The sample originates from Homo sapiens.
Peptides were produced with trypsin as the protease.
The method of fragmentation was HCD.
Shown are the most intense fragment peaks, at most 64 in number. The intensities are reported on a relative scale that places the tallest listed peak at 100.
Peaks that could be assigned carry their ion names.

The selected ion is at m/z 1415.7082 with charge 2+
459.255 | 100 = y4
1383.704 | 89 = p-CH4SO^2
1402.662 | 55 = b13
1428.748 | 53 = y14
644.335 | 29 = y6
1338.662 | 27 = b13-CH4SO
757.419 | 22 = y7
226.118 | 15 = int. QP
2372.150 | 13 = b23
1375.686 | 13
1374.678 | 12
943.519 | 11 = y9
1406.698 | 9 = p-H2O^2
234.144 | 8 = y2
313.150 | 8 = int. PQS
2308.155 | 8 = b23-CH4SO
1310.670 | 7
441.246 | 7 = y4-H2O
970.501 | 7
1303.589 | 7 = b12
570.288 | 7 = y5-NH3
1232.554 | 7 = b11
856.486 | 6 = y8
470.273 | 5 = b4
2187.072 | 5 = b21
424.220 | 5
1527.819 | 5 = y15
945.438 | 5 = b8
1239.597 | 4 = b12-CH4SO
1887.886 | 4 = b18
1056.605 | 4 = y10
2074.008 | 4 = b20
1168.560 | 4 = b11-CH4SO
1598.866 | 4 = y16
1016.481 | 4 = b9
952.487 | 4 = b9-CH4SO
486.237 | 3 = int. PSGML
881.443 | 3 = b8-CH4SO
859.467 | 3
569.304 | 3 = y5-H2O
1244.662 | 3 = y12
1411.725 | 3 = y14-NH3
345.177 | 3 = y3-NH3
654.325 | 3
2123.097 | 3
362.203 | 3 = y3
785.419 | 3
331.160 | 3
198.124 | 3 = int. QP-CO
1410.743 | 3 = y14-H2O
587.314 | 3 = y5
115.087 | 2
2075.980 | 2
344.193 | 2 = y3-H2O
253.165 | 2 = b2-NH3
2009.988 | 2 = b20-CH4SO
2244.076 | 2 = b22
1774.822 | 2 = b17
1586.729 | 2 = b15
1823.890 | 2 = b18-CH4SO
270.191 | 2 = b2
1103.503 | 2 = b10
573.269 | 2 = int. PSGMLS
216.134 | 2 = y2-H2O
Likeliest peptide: IRAEAM[Oxidation]QEASEAVPSGMLSVLGQPQSK
Conf.: 99%
Not ruled out: n/a
Elemental formula: C118H200N34O42S2
Theoretical neutral mass: 2829.4001 Da
Mass error: +0.6 ppm
Bonds covered: 18 of 26
Species: Homo sapiens
Order taken from the database: I1-R2, A3-E4, A5-E8, P14-S15, G16-M17, S26-K27